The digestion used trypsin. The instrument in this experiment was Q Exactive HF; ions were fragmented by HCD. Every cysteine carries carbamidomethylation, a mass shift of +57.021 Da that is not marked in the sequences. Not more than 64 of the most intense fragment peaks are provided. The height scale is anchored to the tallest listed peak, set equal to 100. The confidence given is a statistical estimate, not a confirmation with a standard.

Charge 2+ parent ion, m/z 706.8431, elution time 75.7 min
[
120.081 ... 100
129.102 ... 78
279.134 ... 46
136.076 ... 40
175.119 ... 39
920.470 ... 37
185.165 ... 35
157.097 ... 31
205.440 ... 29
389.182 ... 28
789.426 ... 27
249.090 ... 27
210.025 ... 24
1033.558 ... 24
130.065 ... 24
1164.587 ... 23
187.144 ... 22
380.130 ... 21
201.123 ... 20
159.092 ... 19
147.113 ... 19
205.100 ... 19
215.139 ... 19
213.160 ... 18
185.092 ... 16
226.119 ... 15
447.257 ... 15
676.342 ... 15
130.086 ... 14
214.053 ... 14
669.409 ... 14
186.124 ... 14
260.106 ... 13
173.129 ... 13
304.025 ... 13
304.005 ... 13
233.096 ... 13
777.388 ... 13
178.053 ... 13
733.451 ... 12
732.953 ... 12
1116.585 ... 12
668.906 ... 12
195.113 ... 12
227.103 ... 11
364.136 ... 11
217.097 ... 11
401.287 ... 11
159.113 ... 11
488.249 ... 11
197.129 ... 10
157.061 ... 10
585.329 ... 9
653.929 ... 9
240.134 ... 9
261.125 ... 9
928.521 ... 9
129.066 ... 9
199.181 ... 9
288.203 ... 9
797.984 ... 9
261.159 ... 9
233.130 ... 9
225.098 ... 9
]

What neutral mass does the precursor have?
Evaluating 2 × (m/z − 1.00728) gives 1411.672 Da.

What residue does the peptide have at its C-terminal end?
R (arginine).

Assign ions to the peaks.
mz,ion
175.119,y1+
185.092,b2-CH4SO+
249.090,b2+
288.203,y2+
380.130,b3+
401.287,y3+
676.342,y5+
789.426,y6+
920.470,y7+
1033.558,y8+
1164.587,y9+

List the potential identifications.
TM[+15.9949]MLMLCDLLR
Confidence: fairly confident
Alternatives: TMM[+15.9949]LMLCDLLR (doubtful)
Positional isomers that this scan does not fully resolve.